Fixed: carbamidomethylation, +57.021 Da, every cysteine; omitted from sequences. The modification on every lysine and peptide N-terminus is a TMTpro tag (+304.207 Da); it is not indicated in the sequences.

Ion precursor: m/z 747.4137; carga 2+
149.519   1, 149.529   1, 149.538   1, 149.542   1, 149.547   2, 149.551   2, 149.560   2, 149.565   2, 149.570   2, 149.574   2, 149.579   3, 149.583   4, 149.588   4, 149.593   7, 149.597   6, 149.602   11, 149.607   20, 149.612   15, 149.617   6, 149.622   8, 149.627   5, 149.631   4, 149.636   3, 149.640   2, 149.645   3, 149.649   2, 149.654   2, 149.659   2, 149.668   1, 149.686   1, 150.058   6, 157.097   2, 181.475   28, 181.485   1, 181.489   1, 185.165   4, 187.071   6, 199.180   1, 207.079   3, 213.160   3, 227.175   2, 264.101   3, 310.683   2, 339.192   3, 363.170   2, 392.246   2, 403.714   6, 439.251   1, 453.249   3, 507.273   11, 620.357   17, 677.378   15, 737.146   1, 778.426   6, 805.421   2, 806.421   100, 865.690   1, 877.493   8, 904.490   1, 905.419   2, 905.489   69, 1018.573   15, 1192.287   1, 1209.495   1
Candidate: SDIGEVILVGGM
Probability: 0.99
Modified residues: only the fixed ones; Chemical formula: C59[13C]7H113N13[15N]2O21S; Precursor mass error: -0.2 ppm; Explained intensity: 60%; Bonds covered: 11 of 11; Order not fixed by the main ion series: none
What each peak is:
y1	150.058
int VG	157.097
int VI-CO	185.165
int GE	187.071
int IL-CO	199.180
y2	207.079
int VI	213.160
int IL	227.175
y3	264.101
y4	363.170
b1	392.246
b2	507.273
b3	620.357
b4	677.378
a5	778.426
b5	806.421
a6	877.493
b6	905.489
b7	1018.573

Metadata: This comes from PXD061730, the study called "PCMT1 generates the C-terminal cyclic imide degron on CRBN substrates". The study covers Homo sapiens and Mus musculus. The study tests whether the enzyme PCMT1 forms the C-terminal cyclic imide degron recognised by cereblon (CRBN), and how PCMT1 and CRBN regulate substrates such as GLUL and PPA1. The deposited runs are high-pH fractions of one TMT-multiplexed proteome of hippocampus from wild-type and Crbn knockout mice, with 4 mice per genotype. Conditions of this sample: run type: fraction series; material: hippocampus; tmt channels: wild type and Crbn knockout mice (4 each); fraction: 4. The peptides result from digestion with trypsin. Acquisition details: instrument Orbitrap Eclipse, fragmentation HCD.